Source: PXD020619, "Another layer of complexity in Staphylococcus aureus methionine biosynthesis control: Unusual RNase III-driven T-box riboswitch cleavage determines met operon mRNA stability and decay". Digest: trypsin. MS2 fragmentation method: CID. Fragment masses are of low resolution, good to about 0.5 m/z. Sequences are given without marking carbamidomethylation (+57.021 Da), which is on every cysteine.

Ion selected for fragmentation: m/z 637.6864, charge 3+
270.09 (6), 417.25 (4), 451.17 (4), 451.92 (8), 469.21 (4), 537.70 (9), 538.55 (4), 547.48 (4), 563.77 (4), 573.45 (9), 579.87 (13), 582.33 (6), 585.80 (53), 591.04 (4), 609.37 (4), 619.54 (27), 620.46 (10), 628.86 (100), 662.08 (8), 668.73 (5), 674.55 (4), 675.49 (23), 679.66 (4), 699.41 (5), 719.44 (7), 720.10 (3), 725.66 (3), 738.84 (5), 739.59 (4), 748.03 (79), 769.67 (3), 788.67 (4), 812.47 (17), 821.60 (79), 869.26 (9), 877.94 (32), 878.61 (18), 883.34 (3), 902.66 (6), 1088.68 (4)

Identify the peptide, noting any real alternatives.
GVLFGTPTELEIEFSK(+8)K(+8) (99%)

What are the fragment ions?
b3 at 270.09 | b4 at 417.25 | b9^2 at 451.92 | b11-H2O^2 at 563.77 | y15-H2O^3 at 579.87 | y15^3 at 585.80 | y11^2 at 668.73 | y12^2 at 719.44 | y13^2 at 748.03 | y14-H2O^2 at 812.47 | y14^2 at 821.60 | y15-H2O^2 at 869.26 | y15^2 at 877.94

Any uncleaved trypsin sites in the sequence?
No missed cleavages.

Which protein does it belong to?
Glutamate-1-semialdehyde 2,1-aminomutase 2 (hemL2, A6QI46), residues 85 to 101.

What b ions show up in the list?
b3, b4 and b9.